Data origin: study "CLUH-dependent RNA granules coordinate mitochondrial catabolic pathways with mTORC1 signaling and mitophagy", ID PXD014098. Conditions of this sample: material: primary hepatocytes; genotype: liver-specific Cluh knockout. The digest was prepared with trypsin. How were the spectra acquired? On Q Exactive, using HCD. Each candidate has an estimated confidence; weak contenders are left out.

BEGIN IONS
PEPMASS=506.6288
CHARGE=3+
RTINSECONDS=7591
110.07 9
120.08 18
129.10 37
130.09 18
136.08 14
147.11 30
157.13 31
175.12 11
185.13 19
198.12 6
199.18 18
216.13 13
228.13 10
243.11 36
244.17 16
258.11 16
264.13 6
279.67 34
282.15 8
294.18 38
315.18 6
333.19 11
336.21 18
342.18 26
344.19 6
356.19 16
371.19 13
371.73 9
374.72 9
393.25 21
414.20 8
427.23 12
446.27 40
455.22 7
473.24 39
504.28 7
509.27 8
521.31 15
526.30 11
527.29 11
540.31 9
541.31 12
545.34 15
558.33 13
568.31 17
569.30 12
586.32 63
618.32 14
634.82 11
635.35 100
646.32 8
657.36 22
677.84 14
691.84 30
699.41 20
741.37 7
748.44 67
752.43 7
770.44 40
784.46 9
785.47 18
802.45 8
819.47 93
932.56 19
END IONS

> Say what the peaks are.
635.35 (y5); 819.47 (y7); 748.44 (y6); 586.32 (b5); 770.44 (b7); 473.24 (b4); 294.18 (y2); 129.10 (y1-H2O); 243.11 (NQ internal); 157.13 (LA-CO internal); 147.11 (y1); 342.18 (NQV internal); 393.25 (y3); 699.41 (b6); 932.56 (y8); 185.13 (LA internal); 130.09 (y1-NH3); 120.08 (Imm-F); 568.31 (b5-H2O); 258.11 (QE internal); 356.19 (INQ internal); 521.31 (y4); 618.32 (y5-NH3); 216.13 (b2); 371.19 (QEI internal); 558.33 (a5); 427.23 (AINQ internal); 228.13 (IN internal); 374.72 (y6²⁺); 802.45 (y7-NH3); 752.43 (b7-H2O); 455.22 (b4-H2O); 504.28 (y4-NH3); 344.19 (b3); 198.12 (b2-H2O)

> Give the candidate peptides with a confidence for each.
SKQEILAINQVFK, 0.99

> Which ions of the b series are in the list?
b2, b3, b4, b5, b6 and b7.